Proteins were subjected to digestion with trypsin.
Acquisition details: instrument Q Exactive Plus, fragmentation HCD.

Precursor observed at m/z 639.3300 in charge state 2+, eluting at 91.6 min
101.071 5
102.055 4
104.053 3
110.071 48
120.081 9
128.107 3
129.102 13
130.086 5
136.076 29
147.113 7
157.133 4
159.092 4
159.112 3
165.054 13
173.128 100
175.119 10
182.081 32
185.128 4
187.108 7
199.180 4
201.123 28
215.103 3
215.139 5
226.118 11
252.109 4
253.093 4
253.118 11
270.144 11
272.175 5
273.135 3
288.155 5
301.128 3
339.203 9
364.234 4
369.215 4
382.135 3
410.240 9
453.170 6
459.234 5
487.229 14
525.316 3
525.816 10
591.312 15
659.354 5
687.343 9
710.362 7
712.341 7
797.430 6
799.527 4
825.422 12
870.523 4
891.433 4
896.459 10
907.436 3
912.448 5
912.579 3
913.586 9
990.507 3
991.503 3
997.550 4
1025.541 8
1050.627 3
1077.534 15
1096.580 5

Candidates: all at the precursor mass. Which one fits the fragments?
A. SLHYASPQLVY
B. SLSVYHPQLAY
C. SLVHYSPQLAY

SLSVYHPQLAY, labeled B. A count of matched b and y ions gives 4 for A, 12 for B and 9 for C.

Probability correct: 99%
Peak annotations: 101.071 = immonium Q; 110.071 = immonium H; 136.076 = immonium Y; 157.133 = int(LA-CO); 159.112 = int(SV-CO); 173.128 = a2; 182.081 = y1; 185.128 = int(LA); 187.108 = int(SV); 201.123 = b2; 226.118 = int(PQ); 253.118 = y2; 270.144 = b3-H2O; 273.135 = int(YH-CO); 288.155 = b3; 301.128 = int(YH); 339.203 = int(PQL); 369.215 = b4-H2O; 410.240 = int(PQLA); 487.229 = int(SVYH); 591.312 = y5; 659.354 = a6; 687.343 = b6; 891.433 = y7; 912.448 = b8; 990.507 = y8; 991.503 = y8 isotope; 997.550 = a9; 1025.541 = b9; 1077.534 = y9; 1096.580 = b10